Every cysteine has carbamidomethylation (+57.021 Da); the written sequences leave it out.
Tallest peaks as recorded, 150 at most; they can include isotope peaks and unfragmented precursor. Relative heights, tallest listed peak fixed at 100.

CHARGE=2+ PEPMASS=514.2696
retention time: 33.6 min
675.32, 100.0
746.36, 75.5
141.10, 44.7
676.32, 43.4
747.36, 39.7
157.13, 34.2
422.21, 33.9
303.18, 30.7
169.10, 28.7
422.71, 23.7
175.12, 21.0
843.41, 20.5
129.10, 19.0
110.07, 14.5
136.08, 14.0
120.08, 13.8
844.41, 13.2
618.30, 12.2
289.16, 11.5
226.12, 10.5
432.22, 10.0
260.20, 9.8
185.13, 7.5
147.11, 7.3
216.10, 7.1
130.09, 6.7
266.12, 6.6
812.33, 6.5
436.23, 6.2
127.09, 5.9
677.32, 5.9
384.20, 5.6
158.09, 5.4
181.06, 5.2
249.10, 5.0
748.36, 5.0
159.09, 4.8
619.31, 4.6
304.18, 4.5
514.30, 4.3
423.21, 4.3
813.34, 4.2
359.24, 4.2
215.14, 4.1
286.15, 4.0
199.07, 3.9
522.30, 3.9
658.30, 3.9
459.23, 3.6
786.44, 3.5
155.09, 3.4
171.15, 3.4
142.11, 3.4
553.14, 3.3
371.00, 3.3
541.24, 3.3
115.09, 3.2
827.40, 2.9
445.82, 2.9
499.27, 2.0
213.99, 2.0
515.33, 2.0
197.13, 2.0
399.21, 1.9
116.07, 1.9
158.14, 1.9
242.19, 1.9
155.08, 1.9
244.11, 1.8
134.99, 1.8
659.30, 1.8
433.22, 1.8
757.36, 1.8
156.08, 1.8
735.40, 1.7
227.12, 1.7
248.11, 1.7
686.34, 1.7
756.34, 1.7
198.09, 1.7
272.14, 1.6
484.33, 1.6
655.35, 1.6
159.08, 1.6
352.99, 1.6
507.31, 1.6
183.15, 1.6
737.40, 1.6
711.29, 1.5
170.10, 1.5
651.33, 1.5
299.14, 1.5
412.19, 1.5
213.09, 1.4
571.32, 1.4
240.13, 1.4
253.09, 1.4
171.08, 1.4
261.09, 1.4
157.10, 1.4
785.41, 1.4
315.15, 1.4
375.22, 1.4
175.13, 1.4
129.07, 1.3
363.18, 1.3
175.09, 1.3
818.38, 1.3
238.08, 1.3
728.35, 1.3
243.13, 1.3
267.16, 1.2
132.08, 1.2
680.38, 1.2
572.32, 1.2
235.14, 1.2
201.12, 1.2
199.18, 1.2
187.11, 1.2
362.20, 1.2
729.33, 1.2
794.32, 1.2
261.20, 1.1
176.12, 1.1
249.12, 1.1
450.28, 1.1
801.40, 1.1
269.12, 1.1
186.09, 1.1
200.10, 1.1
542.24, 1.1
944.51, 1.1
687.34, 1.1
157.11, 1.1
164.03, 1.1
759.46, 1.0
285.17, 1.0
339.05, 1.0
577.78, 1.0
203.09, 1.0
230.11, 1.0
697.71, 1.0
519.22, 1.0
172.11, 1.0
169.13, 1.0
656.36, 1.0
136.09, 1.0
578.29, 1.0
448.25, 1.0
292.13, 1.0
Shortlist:
- ALPAGWEQR (prob. 99%)
Calculated monoisotopic mass: 1026.5247 Da | Precursor mass error: -0.0 ppm | Intensity explained: 67% | Bonds covered: 7 of 8 | Source protein: NEDD4-like E3 ubiquitin-protein ligase WWP2 (WWP2, O00308) | Species: Homo sapiens | Observed mass: 1026.525 Da
Fragment annotation:
175.12	y1 +R
303.18	y2 +Q
432.22	y3 +E
618.30	y4 +W
675.32	y5 +G
746.36	y6 +A
843.41	y7 +P
422.21	y7++
185.13	b2 +AL
157.11	y1-H2O
158.09	y1-NH3
285.17	y2-H2O
286.15	y2-NH3
658.30	y5-NH3
728.35	y6-H2O
729.33	y6-NH3
157.13	a2
129.07	internal AG
141.10	internal PA-CO
169.10	internal PA
226.12	internal PAG
244.11	internal GW
315.15	internal AGW
541.24	internal PAGWE
159.09	imm. W
142.11	internal PA-CO M+1
158.14	a2 M+1
170.10	internal PA M+1
176.12	y1 M+1
304.18	y2 M+1
422.71	y7++ M+1
423.21	y7++ M+2
433.22	y3 M+1
542.24	internal PAGWE M+1
619.31	y4 M+1
659.30	y5-NH3 M+1
676.32	y5 M+1
677.32	y5 M+2
747.36	y6 M+1
748.36	y6 M+2
844.41	y7 M+1

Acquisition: Sample from Homo sapiens. Dissociation method: HCD.